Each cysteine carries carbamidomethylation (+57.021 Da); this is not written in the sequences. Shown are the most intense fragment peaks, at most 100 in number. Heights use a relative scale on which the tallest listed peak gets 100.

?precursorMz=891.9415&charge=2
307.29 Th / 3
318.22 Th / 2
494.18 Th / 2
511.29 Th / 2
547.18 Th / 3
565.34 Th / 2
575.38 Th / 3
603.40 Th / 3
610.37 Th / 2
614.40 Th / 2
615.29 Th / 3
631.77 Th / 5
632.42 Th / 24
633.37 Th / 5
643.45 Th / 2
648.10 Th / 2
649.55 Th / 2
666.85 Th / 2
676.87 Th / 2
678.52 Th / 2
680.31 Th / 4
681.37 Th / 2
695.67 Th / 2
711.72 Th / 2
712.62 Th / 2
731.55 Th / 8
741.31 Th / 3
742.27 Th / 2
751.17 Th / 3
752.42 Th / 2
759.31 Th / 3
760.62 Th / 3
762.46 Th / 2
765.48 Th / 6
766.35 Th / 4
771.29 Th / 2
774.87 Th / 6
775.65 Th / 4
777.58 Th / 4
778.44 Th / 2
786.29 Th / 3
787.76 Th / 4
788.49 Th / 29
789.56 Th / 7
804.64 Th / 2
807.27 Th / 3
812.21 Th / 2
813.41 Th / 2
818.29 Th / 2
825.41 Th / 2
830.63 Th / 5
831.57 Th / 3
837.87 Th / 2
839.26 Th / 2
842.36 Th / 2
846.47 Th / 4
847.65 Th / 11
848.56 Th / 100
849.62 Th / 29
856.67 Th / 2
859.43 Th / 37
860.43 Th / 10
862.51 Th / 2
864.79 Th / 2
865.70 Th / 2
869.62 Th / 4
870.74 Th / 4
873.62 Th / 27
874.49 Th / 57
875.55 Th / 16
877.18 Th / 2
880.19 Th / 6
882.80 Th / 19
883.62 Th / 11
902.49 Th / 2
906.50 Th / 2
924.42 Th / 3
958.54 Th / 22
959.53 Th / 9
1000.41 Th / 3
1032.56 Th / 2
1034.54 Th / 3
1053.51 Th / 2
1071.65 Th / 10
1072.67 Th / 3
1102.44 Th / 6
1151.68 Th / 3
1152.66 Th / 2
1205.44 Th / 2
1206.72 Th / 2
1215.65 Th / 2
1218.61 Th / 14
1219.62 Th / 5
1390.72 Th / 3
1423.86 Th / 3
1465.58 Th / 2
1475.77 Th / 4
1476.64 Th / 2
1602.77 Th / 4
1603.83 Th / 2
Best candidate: FSSAGDFLVAGVGQEHR(+6)
Assignment confidence: 99%
Other contenders: none
Modified residues: a heavy SILAC label on R17
Formula: C72[13C]6H117N23O25
Error: -6.0 ppm
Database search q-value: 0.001
From protein: U3 small nucleolar RNA-interacting protein 2 (Rrp9, Q91WM3)
Species: Mus musculus
Observed mass: 1781.868 Da
Stretches of unproven order: F1-A4, G5-D6, G11-V12, Q14-E15
Fragment assignments: 859.43 (y8); 788.49 (y7); 632.42 (y5); 958.54 (y9); 882.80 (parent-H2O²⁺); 1218.61 (y11); 860.43 (y8 M+1); 1071.65 (y10); 959.53 (y9 M+1); 789.56 (y7 M+1); 1219.62 (y11 M+1); 633.37 (y5 M+1); 1602.77 (b16); 1072.67 (y10 M+1); 575.38 (y4); 807.27 (b8-H2O); 1034.54 (b11-H2O); 547.18 (b6-H2O); 1390.72 (y13); 924.42 (b9); 1151.68 (b12); 615.29 (y5-NH3); 906.50 (b9-H2O); 318.22 (y2); 825.41 (b8); 614.40 (y5-H2O); 565.34 (b6); 1152.66 (b12 M+1); 1603.83 (b16 M+1)

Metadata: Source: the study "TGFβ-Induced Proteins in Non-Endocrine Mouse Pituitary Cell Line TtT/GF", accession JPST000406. Sample: Mus musculus. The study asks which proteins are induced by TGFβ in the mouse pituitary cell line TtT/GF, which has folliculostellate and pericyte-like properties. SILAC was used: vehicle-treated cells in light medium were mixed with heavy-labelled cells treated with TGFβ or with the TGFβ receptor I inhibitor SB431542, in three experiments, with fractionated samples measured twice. Protease used: trypsin. Mass spectrometer: LTQ Orbitrap. Fragment tolerance: 0.5 m/z.